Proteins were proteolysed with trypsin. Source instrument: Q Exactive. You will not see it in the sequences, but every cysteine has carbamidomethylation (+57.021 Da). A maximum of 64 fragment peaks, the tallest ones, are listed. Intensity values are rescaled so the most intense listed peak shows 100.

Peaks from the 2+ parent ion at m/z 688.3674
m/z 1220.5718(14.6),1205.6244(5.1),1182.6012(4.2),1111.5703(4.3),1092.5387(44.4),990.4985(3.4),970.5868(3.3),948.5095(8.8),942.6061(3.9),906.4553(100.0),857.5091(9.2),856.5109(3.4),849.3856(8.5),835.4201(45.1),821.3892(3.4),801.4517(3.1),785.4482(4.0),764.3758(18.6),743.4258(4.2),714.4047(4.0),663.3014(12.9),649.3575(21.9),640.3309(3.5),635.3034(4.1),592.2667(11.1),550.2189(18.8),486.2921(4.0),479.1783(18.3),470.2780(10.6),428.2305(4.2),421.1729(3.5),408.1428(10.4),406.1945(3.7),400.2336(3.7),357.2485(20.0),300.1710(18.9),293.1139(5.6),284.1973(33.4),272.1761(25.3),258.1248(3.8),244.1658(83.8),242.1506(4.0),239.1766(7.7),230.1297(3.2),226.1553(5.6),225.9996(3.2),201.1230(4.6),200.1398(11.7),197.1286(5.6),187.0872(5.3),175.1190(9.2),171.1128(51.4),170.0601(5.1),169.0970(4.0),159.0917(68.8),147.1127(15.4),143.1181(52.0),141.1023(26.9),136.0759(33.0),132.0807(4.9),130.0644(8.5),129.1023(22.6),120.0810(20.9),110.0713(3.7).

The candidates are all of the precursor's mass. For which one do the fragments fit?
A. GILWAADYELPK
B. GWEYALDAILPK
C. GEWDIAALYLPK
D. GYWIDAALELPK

Final answer: A, GILWAADYELPK. The number of matched b and y ions is 13 for A, 3 for B, 3 for C and 4 for D.

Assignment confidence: very high
Labelled peaks: 129.1023: y1-H2O; 136.0759: Imm-Y; 143.1181: a2; 147.1127: y1; 159.0917: Imm-W; 171.1128: b2; 226.1553: y2-H2O; 230.1297: int(WA-CO); 244.1658: y2; 258.1248: int(WA); 272.1761: int(LW-CO); 284.1973: b3; 293.1139: int(YE); 300.1710: int(LW); 357.2485: y3; 406.1945: int(YEL); 408.1428: int(DYE); 421.1729: int(AADY); 470.2780: b4; 479.1783: int(ADYE); 486.2921: y4; 649.3575: y5; 764.3758: y6; 835.4201: y7; 906.4553: y8; 1092.5387: y9; 1205.6244: y10